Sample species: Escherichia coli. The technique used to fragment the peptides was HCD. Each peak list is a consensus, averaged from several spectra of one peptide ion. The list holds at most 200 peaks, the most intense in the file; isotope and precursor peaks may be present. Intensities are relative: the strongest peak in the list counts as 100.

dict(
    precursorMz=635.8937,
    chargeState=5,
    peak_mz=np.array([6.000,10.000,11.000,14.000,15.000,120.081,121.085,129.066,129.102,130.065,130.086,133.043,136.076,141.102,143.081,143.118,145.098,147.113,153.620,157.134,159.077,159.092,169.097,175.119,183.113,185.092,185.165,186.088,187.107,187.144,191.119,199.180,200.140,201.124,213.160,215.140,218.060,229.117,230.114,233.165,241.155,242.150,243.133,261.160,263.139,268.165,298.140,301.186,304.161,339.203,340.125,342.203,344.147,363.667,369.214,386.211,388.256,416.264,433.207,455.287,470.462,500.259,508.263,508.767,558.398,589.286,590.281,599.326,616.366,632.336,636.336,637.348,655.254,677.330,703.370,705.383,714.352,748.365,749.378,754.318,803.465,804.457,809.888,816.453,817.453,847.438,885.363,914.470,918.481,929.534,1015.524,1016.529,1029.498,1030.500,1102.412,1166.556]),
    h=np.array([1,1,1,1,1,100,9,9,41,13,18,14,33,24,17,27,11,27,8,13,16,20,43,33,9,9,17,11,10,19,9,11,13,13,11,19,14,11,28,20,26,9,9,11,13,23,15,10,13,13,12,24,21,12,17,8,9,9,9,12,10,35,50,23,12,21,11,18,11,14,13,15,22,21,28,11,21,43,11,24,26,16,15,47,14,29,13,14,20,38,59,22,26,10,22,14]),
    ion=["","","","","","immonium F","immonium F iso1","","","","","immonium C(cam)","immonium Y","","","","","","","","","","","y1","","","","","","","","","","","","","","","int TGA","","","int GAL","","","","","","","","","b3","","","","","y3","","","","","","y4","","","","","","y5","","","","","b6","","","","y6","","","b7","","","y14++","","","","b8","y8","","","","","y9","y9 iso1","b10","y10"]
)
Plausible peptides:
#1 DSHPM(ox)AVMC(cam)GITGALAAFYHDSLDVNNPR, probability 98%
Modifications: oxidation on M5 and carbamidomethylation on C9 | Calculated monoisotopic mass: 3174.4321 Da | Share of listed intensity explained: 27% | Bond coverage: 14 of 28 | Protein match: Citrate synthase (gltA, P0ABH7) | Residues: 128-156 | Taxon: Escherichia coli